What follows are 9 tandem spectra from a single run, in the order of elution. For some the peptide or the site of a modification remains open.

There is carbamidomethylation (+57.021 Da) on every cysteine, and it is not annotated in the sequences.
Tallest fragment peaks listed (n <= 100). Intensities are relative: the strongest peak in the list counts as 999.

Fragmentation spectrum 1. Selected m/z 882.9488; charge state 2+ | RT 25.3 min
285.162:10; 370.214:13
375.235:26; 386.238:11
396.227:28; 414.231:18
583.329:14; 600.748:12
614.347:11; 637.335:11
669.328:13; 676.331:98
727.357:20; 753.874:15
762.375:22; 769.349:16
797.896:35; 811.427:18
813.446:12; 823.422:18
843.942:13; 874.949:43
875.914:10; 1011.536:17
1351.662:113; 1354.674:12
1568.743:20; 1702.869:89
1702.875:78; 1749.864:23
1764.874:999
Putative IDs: {"GLAATPEDAQDIHASIR": "very likely, 90%"}
Explained intensity: 76%; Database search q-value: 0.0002; Organism: Saccharomyces cerevisiae; Termini: one end was not made by the enzyme
Peak annotations: 375.235 = y3 | 386.238 = a5 | 396.227 = b5-H2O | 414.231 = b5 | 583.329 = y5 | 676.331 = y12++ | 753.874 = y14-NH3++ | 762.375 = y14++ | 797.896 = y15++ | 811.427 = y7 | 1351.662 = y12 | 1764.874 = p

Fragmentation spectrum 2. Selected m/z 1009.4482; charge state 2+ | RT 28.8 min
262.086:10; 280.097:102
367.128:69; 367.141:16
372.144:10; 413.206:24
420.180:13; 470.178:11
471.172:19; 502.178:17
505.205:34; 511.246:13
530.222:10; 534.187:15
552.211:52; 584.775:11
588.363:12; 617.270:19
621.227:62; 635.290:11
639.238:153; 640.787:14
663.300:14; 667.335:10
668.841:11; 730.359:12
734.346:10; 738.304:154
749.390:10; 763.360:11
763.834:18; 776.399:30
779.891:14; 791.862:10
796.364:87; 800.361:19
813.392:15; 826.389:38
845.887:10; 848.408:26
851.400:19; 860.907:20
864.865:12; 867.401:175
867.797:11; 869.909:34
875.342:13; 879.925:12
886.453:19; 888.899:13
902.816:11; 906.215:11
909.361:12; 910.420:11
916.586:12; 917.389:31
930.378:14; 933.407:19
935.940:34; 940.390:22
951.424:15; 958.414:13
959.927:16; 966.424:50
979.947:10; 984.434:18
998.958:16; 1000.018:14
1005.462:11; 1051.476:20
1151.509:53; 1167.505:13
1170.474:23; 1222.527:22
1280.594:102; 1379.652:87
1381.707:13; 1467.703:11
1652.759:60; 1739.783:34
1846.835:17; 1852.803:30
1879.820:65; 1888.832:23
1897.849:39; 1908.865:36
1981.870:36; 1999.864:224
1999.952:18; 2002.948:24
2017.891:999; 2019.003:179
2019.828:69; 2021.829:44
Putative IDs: {"GANFDKYAGQDIVSNASCT": "near certain, 99%"}
Explained intensity: 57%; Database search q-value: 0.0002; Organism: Escherichia coli; Termini: one end was not made by the enzyme
Peak annotations: 262.086 = y2-H2O | 280.097 = y2 | 367.128 = y3 | 505.205 = b5 | 552.211 = y5 | 621.227 = y6-H2O | 639.238 = y6 | 640.787 = b12++ | 738.304 = y7 | 796.364 = b7 | 826.389 = b16++ | 851.400 = y8 | 860.907 = b17-H2O++ | 867.401 = b8 | 869.909 = b17++ | 966.424 = y9 | 1151.509 = y11 | 1167.505 = b11 | 1222.527 = y12 | 1280.594 = b12 | 1379.652 = b13 | 2017.891 = p

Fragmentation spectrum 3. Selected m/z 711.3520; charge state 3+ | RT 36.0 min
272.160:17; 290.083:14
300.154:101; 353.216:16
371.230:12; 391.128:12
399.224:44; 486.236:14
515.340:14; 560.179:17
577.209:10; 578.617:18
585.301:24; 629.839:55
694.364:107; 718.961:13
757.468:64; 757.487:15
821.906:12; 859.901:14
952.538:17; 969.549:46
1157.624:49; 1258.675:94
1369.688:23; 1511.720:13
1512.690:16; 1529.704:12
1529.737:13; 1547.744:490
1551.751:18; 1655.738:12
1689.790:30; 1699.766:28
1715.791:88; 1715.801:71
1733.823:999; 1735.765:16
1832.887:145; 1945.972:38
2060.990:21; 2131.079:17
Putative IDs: {"ADLVWCETSTPDLELARR": "near certain, 99%"}
Explained intensity: 86%; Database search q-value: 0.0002; Organism: Escherichia coli; Termini: one end was not made by the enzyme
Peak annotations: 272.160 = a3 | 300.154 = b3 | 371.230 = a4 | 391.128 = int. CET | 399.224 = b4 | 515.340 = y4 | 577.209 = int. WCET | 585.301 = b5 | 629.839 = y11++ | 694.364 = y12++ | 757.468 = y6 | 969.549 = y8 | 1157.624 = y10 | 1258.675 = y11 | 1369.688 = y12-H2O | 1529.737 = y13-H2O | 1547.744 = y13 | 1715.801 = y14-H2O | 1733.823 = y14 | 1832.887 = y15 | 1945.972 = y16 | 2060.990 = y17

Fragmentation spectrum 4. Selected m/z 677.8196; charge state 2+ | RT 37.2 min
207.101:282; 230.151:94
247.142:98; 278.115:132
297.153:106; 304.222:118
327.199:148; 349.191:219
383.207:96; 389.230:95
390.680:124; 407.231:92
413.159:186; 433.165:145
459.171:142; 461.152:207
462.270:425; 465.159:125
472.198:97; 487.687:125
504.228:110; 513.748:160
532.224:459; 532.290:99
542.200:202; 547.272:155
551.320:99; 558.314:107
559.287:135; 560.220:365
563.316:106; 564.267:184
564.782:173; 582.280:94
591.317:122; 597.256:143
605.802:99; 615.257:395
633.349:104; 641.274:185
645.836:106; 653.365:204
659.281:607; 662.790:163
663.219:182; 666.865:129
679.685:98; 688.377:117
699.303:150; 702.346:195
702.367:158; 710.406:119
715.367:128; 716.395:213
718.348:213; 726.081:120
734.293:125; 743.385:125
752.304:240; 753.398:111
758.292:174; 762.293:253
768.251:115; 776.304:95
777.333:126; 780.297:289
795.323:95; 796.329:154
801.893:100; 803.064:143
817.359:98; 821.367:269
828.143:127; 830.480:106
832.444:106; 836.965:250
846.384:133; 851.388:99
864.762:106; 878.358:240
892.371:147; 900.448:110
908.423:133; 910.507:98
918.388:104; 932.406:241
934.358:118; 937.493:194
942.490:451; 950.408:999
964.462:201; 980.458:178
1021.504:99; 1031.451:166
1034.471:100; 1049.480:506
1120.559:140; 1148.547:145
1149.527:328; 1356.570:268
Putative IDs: {"GVLGYTEDDVVST": "likely, 70%"}
Peak annotations: 207.101 = y2 | 327.199 = b4 | 563.316 = a6 | 591.317 = b6 | 702.346 = b7-H2O | 817.359 = b8-H2O | 932.406 = b9-H2O | 950.408 = b9 | 1031.451 = b10-H2O | 1049.480 = b10 | 1120.559 = a11 | 1148.547 = b11

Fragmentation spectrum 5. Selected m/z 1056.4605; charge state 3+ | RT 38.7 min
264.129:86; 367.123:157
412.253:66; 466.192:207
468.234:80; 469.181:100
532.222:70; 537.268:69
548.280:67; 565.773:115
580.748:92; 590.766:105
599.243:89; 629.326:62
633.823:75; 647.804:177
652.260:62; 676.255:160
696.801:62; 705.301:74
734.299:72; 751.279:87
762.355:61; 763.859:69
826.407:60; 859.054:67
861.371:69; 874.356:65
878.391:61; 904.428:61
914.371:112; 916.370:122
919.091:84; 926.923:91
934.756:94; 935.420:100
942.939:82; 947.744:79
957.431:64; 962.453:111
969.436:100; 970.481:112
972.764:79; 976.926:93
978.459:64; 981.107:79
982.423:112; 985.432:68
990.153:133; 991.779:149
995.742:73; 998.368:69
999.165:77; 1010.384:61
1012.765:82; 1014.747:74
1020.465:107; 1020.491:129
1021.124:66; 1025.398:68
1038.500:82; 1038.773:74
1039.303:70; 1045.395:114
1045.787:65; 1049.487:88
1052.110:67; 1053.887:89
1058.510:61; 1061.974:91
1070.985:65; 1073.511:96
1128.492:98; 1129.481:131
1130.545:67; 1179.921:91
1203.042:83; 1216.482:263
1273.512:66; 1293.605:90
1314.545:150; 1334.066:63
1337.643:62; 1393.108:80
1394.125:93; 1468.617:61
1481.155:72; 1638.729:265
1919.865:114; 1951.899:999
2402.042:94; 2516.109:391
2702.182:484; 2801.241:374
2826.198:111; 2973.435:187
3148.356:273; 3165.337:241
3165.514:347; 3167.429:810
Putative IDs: {"AAAEGEM[+15.9949]KGVLGYTEDDVVSTDFNGEVCTS": "very likely, 90%"}
Explained intensity: 35%; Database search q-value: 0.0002; Organism: Escherichia coli; Termini: one end was not made by the enzyme
Peak annotations: 367.123 = y3 | 466.192 = y4 | 537.268 = b11++ | 565.773 = b12++ | 652.260 = y6 | 676.255 = b7 | 762.355 = b15++ | 861.371 = b9 | 926.923 = b18++ | 1010.384 = y9-H2O | 1061.974 = b21-NH3++ | 1073.511 = b11 | 1130.545 = b12 | 1216.482 = y11 | 1293.605 = b13 | 1468.617 = y27-H2O++ | 1481.155 = b28++ | 1638.729 = b16 | 1951.899 = b19 | 2402.042 = b23 | 2516.109 = b24 | 2702.182 = b26 | 2801.241 = b27

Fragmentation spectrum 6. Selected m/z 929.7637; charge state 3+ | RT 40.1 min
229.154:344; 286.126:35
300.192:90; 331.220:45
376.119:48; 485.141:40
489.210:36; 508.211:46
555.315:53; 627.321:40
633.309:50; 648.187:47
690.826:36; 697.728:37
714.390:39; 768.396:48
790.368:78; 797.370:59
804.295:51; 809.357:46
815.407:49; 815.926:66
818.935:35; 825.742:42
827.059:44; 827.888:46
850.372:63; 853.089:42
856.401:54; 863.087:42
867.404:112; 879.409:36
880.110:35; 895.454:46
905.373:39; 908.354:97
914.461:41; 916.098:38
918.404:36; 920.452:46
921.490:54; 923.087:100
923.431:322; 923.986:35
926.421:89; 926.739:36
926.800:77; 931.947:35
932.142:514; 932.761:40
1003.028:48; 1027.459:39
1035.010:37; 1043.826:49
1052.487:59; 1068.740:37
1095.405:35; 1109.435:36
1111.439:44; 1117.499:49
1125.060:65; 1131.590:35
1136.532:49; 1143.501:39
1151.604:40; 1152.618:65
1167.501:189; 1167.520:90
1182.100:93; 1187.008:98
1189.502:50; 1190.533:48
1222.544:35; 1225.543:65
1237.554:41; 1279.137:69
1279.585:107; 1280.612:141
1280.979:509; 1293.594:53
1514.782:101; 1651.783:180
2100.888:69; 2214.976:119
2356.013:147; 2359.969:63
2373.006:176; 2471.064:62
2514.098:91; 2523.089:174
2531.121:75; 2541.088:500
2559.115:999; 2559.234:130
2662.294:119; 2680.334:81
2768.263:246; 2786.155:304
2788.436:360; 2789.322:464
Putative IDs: {"GANFDKYAGQDIVSNASCTTNCLAPL": "very likely, 90%"}
Explained intensity: 30%; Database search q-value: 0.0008; Organism: Escherichia coli; Termini: one end was not made by the enzyme
Peak annotations: 229.154 = y2 | 300.192 = y3 | 489.210 = int. TNCL | 633.309 = b6 | 850.372 = b8-NH3 | 867.404 = b8 | 1052.487 = b10 | 1167.501 = b11 | 1190.533 = y11-NH3 | 1280.612 = b12 | 1651.783 = b16 | 2100.888 = b20 | 2214.976 = b21 | 2471.064 = b23-NH3 | 2531.121 = a24 | 2541.088 = b24-H2O | 2559.115 = b24

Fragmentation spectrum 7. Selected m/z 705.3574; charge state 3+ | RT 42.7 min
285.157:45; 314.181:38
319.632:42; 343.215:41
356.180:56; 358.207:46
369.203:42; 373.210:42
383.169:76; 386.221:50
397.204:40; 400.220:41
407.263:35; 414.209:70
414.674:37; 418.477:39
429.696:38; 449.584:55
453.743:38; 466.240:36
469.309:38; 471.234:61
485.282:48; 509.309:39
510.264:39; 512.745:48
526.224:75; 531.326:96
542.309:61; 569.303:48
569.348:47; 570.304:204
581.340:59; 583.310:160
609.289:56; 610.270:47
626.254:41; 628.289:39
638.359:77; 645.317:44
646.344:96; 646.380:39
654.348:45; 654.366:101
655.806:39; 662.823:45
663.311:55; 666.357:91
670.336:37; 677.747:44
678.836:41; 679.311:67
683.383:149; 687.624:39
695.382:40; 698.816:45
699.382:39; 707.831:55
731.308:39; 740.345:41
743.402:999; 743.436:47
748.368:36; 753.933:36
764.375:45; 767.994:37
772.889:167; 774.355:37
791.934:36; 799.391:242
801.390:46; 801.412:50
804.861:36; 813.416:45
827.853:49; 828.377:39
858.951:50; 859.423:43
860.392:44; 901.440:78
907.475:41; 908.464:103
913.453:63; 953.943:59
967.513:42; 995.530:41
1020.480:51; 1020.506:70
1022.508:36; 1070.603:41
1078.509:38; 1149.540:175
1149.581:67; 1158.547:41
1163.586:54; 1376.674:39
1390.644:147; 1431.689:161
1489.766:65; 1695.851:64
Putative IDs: {"VNWLGLGPQENYPDRLTAA": "near certain, 99%"}
Explained intensity: 40%; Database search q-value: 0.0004; Organism: Escherichia coli; Termini: one end was not made by the enzyme
Peak annotations: 383.169 = b3-NH3 | 414.209 = int. NWL | 453.743 = y8++ | 471.234 = int. NWLG | 531.326 = y5 | 542.309 = a5 | 570.304 = b5 | 646.344 = y6 | 666.357 = b6-NH3 | 678.836 = y12-H2O++ | 679.311 = y12-NH3++ | 683.383 = b6 | 707.831 = y13-NH3++ | 743.402 = y7 | 764.375 = y14-NH3++ | 772.889 = y14++ | 801.390 = y15++ | 1020.506 = y9 | 1149.540 = y10 | 1431.689 = y13

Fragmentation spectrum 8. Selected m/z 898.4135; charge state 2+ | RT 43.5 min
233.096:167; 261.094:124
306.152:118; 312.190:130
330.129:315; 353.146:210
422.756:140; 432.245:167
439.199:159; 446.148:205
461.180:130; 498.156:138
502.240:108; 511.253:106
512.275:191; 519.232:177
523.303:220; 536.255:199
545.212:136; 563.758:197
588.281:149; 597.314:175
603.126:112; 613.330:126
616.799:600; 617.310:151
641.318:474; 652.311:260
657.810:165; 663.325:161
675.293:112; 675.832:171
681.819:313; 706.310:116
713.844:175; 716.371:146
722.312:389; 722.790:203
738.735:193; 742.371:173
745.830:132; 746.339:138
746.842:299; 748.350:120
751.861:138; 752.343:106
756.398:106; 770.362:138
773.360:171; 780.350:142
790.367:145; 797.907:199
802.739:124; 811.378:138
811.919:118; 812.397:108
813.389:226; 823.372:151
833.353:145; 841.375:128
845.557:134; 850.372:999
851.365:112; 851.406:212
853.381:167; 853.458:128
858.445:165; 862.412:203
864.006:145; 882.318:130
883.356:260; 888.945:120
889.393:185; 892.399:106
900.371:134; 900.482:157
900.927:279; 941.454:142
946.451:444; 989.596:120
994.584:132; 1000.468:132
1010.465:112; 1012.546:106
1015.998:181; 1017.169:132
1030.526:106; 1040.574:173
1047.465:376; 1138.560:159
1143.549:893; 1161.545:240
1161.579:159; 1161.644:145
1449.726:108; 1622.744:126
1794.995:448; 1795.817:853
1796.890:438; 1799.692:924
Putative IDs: {"M[+15.9949]PSAVGYQPTLAEEMGV": "very likely, 85%"}
Explained intensity: 19%; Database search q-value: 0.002; Organism: Escherichia coli; Termini: one end was not made by the enzyme
Peak annotations: 722.312 = b7 | 748.350 = y7 | 833.353 = b8-NH3 | 850.372 = b8 | 946.451 = y9 | 1143.549 = b11-H2O | 1161.545 = b11 | 1795.817 = p

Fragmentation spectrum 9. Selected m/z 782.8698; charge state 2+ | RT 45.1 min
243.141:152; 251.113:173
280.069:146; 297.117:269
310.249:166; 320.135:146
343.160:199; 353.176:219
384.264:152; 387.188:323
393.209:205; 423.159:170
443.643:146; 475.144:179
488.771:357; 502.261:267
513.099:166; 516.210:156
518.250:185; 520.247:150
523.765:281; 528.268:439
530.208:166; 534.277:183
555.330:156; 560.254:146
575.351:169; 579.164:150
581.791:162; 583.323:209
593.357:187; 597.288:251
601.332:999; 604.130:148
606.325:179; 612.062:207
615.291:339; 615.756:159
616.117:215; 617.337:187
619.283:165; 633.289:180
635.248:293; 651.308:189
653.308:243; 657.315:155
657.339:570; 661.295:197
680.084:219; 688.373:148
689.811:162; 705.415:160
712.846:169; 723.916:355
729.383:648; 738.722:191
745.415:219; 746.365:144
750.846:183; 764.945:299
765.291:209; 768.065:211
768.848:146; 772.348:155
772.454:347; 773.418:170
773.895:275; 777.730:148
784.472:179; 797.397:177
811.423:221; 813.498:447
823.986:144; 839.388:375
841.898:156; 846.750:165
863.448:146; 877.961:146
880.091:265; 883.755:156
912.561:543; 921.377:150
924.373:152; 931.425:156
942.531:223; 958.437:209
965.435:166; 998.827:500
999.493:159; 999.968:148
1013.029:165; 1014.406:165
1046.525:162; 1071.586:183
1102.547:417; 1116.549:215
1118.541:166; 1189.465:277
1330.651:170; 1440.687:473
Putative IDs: {"QYPIVSIEDGLDES": "toss-up, 45%"}
Peak annotations: 502.261 = b4 | 583.323 = b5-H2O | 601.332 = b5 | 635.248 = y6 | 688.373 = b6 | 1102.547 = b10 | 1330.651 = b12

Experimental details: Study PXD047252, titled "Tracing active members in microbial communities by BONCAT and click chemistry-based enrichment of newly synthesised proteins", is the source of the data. Species in the dataset: Saccharomyces cerevisiae and Escherichia coli str. K-12 substr. W3110. The study develops a workflow to enrich newly synthesised proteins labelled by BONCAT (azidohomoalanine) using click chemistry and streptavidin affinity capture for metaproteomics. It was tested on a mixture of AHA-labelled E. coli shifted from glucose to lactose and unlabelled yeast. It was then applied to a laboratory biogas reactor community shifted from glucose to ethanol. The sample: extract: newly synthesised protein eluate (amino acid-blocked streptavidin beads). Proteins were digested with trypsin. Acquisition instrument: Bruker Daltonics timsTOF series.